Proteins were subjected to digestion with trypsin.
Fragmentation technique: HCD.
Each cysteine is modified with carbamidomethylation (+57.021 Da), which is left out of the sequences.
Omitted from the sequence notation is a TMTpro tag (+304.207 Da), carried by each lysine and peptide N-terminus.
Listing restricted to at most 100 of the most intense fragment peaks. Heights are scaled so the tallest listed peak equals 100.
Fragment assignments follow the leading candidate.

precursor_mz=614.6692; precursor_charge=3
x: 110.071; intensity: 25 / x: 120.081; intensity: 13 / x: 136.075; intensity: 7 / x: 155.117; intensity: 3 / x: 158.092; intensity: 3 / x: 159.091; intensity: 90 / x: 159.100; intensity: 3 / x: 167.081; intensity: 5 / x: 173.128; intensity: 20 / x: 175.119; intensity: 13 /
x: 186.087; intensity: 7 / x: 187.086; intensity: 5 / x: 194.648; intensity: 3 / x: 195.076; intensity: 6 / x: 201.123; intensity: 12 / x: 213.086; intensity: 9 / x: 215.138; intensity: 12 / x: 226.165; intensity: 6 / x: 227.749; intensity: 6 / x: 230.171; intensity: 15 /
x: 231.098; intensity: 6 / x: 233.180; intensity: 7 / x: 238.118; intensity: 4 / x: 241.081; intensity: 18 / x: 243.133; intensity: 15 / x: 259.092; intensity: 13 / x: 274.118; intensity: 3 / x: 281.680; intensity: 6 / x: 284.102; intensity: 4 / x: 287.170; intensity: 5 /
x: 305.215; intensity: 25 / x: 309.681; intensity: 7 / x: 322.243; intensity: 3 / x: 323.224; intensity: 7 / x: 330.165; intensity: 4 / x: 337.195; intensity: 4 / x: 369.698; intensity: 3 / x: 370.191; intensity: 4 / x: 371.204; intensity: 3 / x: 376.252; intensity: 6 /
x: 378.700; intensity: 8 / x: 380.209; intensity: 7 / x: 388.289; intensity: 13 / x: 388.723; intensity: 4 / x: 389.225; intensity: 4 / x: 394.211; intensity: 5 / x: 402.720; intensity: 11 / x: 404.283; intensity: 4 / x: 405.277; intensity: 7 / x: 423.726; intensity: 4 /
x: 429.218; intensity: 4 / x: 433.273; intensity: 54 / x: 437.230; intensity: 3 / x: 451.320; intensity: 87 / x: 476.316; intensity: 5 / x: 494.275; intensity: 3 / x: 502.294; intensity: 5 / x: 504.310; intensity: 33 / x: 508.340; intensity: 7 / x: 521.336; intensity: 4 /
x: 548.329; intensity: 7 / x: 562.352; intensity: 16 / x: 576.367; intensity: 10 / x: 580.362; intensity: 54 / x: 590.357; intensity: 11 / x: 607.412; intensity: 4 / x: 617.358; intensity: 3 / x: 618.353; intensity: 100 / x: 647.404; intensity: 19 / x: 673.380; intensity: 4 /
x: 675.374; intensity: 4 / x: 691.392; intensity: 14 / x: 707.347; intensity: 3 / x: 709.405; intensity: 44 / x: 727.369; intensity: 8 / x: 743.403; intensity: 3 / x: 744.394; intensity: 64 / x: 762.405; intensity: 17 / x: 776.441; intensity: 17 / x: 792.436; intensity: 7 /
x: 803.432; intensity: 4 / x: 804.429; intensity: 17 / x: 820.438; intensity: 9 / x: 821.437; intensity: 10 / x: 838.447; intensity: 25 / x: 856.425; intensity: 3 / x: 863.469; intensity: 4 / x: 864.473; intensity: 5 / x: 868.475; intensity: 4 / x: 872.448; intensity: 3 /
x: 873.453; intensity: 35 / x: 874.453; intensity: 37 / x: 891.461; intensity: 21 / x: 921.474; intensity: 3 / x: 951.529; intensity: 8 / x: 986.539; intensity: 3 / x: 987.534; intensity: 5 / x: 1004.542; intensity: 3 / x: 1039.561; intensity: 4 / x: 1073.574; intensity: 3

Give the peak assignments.
451.32 = y1 +K | 226.17 = y1++ | 580.36 = y2 +E | 709.41 = y3 +E | 838.45 = y4 +E | 951.53 = y5 +L | 433.27 = b1 +Q | 504.31 = b2 +A | 618.35 = b3 +N | 804.43 = b4 +W | 891.46 = b5 +S | 1004.54 = b6 +L | 562.35 = y2-H2O | 281.68 = y2-H2O++ | 691.39 = y3-H2O | 820.44 = y4-H2O | 873.45 = b5-H2O | 986.54 = b6-H2O | 405.28 = a1 | 476.32 = a2 | 590.36 = a3 | 776.44 = a4 | 863.47 = a5 | 158.09 = int AN-CO | 173.13 = int SL-CO | 186.09 = int AN | 201.12 = int SL | 215.14 = int LE-CO | 231.10 = int EE-CO | 241.08 = int EE-H2O | 243.13 = int LE | 259.09 = int EE | 274.12 = int WS | 330.17 = int SLE | 159.09 = imm(W) | 305.22 = cleaved tag | 874.45 = b5-H2O isotope

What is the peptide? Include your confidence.
QANWSLEEEK, probability 99%

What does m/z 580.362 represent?
You are looking at y2 at m/z 580.362, which corresponds to the last 2 residues (EK), charge 1+.

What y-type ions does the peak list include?
y1, y2, y3, y4 and y5.